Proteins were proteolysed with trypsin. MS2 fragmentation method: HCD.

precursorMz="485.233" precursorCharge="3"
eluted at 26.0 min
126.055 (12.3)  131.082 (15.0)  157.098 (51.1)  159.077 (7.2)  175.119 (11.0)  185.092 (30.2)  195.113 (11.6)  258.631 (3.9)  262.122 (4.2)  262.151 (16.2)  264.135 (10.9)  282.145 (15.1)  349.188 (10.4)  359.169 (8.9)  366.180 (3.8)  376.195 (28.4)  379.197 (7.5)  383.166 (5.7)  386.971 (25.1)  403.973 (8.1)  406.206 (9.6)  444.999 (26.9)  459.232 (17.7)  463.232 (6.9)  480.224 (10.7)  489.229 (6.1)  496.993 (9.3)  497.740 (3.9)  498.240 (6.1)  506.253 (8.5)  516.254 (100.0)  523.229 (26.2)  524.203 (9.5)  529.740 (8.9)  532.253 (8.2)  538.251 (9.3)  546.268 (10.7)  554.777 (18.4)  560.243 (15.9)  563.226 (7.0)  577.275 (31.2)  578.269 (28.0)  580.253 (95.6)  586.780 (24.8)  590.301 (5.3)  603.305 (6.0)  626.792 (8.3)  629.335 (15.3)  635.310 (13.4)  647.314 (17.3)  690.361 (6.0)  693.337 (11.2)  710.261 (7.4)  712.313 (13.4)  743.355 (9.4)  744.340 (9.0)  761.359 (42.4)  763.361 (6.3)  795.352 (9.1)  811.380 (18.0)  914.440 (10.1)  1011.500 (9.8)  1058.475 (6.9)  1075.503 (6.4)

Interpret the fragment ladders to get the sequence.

For the precursor at m/z 485.233 in charge state 3+, the neutral mass is 1452.677 Da.

Start at 19.018 (water plus a proton) and follow the y series from the C-terminus:
y1 175.119: +156.101 = R
y2 262.151: +87.032 = S
y3 376.195: +114.044 = N
y4 523.229: +147.034 = M(+15.99)
y5 580.253: +57.024 = G
y6 693.337: +113.084 = L/I
y? 1075.503: +382.166 = a gap that this step does not resolve
Interval from the last y ion to the full peptide (MH+): 378.18 = a gap that this step does not resolve

Reading from the N-terminal end, the b series starts at a proton (1.007):
b2 185.092: +184.085 = tentatively P + S, order unknown
b3 282.145: +97.053 = P
b4 379.197: +97.052 = P
b? 647.314: +268.117 = tentatively H + M, order unknown
b? 761.359: +114.045 = N

Partial sequence: {184.085}PP{268.117}NLGM[Oxidation]NSR. L is written for L/I.

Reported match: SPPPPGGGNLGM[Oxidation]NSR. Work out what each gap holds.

- SP: calculated 184.085, observed 184.085
- PGGG: calculated 268.117, observed 268.117
Its calculated mass is 1452.678 Da, and the precursor gives 1452.677.

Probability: 99%
Ion assignments:
175.12 y1
262.15 y2
376.20 y3
523.23 y4
262.12 y4²⁺
580.25 y5
693.34 y6
1075.50 y11
538.25 y11²⁺
586.78 y12²⁺
635.31 y13²⁺
185.09 b2
282.15 b3
379.20 b4
647.31 b8
761.36 b9
359.17 y3-NH3
459.23 y4-CH4SO
516.25 y5-CH4SO
563.23 y5-NH3
629.34 y6-CH4SO
1011.50 y11-CH4SO
1058.48 y11-NH3
506.25 y11-CH4SO²⁺
529.74 y11-NH3²⁺
554.78 y12-CH4SO²⁺
578.27 y12-NH3²⁺
603.31 y13-CH4SO²⁺
626.79 y13-NH3²⁺
264.14 b3-H2O
743.36 b9-H2O
744.34 b9-NH3
914.44 b11-NH3
157.10 a2
195.11 int PP
349.19 int PPPG
366.18 int PPGGG
383.17 int PGGGN
463.23 int PPPGGG
480.22 int PPGGGN